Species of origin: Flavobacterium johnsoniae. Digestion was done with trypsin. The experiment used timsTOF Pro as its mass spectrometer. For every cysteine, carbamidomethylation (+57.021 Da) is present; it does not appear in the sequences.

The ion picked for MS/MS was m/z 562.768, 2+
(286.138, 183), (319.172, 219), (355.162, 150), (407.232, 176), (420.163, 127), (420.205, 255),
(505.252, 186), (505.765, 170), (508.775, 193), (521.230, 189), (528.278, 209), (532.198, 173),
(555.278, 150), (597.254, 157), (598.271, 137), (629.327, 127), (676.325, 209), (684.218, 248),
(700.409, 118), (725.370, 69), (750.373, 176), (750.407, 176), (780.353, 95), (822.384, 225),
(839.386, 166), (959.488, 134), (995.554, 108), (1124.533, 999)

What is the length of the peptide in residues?
Length: 10 residues.

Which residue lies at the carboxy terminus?
R, that is, arginine.

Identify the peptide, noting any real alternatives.
- DGLNKYDGSR | almost certain

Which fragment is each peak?
b3 (286.138), y3 (319.172), y7²⁺ (420.205), y9²⁺ (505.252), int NKYD (521.230), b5 (528.278), y5 (597.254), y6 (725.370), y7-NH3 (822.384), y7 (839.386), precursor (1124.533)

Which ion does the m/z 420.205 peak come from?
The signal at m/z 420.205 is annotated y7²⁺: the last 7 residues (NKYDGSR), charge 2+.

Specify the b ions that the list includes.
b3 and b5.

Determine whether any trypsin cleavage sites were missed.
Cleavage was missed after K5, for a total of 1.